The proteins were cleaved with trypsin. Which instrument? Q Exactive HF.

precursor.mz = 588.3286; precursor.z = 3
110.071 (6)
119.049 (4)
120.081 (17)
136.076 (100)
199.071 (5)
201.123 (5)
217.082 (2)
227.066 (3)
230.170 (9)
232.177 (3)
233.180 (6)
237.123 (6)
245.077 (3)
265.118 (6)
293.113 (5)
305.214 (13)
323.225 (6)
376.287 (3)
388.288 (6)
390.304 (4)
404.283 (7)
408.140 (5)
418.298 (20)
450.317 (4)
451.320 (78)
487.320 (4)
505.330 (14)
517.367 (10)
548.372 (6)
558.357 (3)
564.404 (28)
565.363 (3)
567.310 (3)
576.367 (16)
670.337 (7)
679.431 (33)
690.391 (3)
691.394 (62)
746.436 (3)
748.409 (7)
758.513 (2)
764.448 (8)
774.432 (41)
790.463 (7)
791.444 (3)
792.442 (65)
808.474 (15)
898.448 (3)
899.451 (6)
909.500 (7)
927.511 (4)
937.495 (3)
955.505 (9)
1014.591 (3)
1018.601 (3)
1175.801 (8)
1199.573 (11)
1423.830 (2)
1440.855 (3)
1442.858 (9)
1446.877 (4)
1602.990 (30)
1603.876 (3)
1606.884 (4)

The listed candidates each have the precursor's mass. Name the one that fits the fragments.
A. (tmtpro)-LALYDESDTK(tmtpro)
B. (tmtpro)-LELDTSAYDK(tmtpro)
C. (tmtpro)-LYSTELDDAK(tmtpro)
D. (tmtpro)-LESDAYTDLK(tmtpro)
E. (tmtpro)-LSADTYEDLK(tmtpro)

Choose E, (tmtpro)-LSADTYEDLK(tmtpro).

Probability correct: 99%
Peak annotations: 136.076 = imm. Y, 199.071 = int(DT-H2O), 217.082 = int(DT), 227.066 = int(ED-H2O), 237.123 = int(TY-CO), 245.077 = int(ED), 265.118 = int(TY), 293.113 = int(YE), 305.214 = whole tag, 390.304 = a(1)+, 408.140 = int(YED), 418.298 = b(1)+, 451.320 = y(1)+, 487.320 = b(2)-H2O+, 505.330 = b(2)+, 548.372 = a(3)+, 558.357 = b(3)-H2O+, 564.404 = y(2)+, 576.367 = b(3)+, 679.431 = y(3)+, 691.394 = b(4)+, 764.448 = a(5)+, 774.432 = b(5)-H2O+, 790.463 = y(4)-H2O+, 791.444 = y(4)-NH3+, 792.442 = b(5)+, 808.474 = y(4)+, 927.511 = a(6)+, 937.495 = b(6)-H2O+, 955.505 = b(6)+, 1199.573 = b(8)+